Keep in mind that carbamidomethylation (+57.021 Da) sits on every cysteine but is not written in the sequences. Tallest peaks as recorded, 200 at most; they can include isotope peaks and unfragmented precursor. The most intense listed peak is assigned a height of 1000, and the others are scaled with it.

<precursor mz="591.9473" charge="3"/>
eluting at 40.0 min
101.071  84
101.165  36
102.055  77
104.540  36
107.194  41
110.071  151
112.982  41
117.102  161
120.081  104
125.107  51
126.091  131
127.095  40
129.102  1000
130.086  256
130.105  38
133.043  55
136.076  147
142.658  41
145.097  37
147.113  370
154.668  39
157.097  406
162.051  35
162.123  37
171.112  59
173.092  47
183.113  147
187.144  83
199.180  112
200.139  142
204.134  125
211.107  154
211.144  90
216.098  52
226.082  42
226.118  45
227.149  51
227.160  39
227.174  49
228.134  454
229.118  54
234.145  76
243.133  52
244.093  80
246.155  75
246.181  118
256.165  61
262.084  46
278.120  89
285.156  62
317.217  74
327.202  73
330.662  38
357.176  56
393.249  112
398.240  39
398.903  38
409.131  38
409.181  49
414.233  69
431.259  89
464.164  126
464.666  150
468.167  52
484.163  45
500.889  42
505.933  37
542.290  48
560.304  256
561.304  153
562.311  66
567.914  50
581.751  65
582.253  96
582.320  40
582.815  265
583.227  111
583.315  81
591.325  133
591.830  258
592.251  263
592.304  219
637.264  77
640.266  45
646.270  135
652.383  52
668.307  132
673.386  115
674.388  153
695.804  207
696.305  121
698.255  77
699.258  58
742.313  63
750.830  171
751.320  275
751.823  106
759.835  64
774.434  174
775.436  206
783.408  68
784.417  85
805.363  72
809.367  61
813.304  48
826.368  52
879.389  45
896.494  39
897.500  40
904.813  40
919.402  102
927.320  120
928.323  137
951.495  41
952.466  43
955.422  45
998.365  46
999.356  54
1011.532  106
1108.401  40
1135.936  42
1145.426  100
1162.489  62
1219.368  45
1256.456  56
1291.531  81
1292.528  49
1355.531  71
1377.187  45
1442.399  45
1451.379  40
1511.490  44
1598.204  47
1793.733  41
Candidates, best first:
1. GVVQVENENHCDFVK, 99%
PTMs: only the fixed ones
Formula: C75H116N22O26S
Calculated monoisotopic mass: 1772.8152 Da
Backbone bonds with an ion: 11 of 14
Peak annotations:
- imm Q, 101.07
- imm E, 102.06
- imm H, 110.07
- imm F, 120.08
- a2, 129.10
- y1-NH3, 130.09
- a2 isotope, 130.11
- imm C(cam), 133.04
- y1, 147.11
- b2, 157.10
- y2, 246.18
- b3, 256.17
- internal VVQ, 327.20
- internal QVE, 357.18
- y3, 393.25
- y9(2+), 581.75
- y10-H2O(2+), 637.26
- y10(2+), 646.27
- y5, 668.31
- y11(2+), 695.80
- y11(2+) isotope, 696.31
- y12-H2O(2+), 750.83
- y12-NH3(2+), 751.32
- y12-NH3(2+) isotope, 751.82
- y12(2+), 759.84
- y6, 805.36
- y13(2+), 809.37
- y7, 919.40
- y9, 1162.49
- y10, 1291.53
- y10 isotope, 1292.53

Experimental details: The sample analysed here came from Sus scrofa domesticus. Native AMPA receptor complexes were purified from pig cerebellar synaptosomes with a GluA4-selective nanobody and analysed by label-free semi-quantitative proteomics to define core subunit and auxiliary subunit (TARP) composition. Triplicate purifications compared digitonin solubilisation, solubilisation with LMNG, and digitonin solubilisation after immunodepletion of GluA2. Sample details: material: cerebellar synaptosome AMPA receptor complexes; treatment: GluA4 nanobody (Nb74) pull-down. The digesting enzyme was trypsin. Instrument: Q Exactive Plus, HCD.